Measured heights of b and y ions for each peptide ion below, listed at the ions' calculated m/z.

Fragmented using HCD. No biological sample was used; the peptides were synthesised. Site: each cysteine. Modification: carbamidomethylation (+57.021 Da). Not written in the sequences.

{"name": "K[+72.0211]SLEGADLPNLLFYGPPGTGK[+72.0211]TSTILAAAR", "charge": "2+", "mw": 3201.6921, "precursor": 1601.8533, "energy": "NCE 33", "peak_mz": [175.119, 288.155, 1415.785, 1512.838, 1569.859, 1732.923], "rel": [366, 251, 350, 682, 999, 537], "ann": ["y1", "b2", "y14", "y15", "y16", "y17"]}

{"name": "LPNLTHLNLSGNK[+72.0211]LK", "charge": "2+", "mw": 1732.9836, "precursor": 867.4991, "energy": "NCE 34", "peak_mz": [147.113, 211.144, 260.197, 325.187, 438.271, 460.313, 539.319, 574.356, 598.343, 631.377, 676.378, 718.409, 737.904, 762.431, 789.462, 810.957, 831.493, 903.505, 945.536, 1016.589, 1058.620, 1195.679, 1274.685, 1296.727, 1409.811, 1474.801, 1523.854], "rel": [537, 305, 420, 845, 138, 174, 126, 116, 180, 409, 286, 422, 224, 148, 310, 607, 243, 190, 756, 141, 719, 999, 374, 624, 158, 182, 205], "ann": ["y1", "b2", "y2", "b3", "b4", "y3", "b5", "y4", "y10²⁺", "y5", "b6", "y6", "b13²⁺", "y13²⁺", "b7", "y14²⁺", "y7", "b8", "y8", "b9", "y9", "y10", "b12", "y11", "y12", "b13", "y13"]}

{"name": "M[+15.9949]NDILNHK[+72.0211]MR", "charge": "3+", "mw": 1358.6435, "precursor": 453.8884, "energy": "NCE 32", "peak_mz": [175.119, 262.086, 306.159, 322.171, 377.113, 379.192, 427.695, 435.734, 490.197, 492.276, 506.276, 549.790, 603.281, 606.811, 643.334, 757.377, 854.383, 870.461, 983.545], "rel": [651, 110, 796, 671, 93, 639, 41, 543, 145, 587, 999, 436, 276, 319, 476, 511, 30, 410, 31], "ann": ["y1", "b2", "y2", "y4²⁺", "b3", "y5²⁺", "b7²⁺", "y6²⁺", "b4", "y7²⁺", "y3", "y8²⁺", "b5", "y9²⁺", "y4", "y5", "b7", "y6", "y7"]}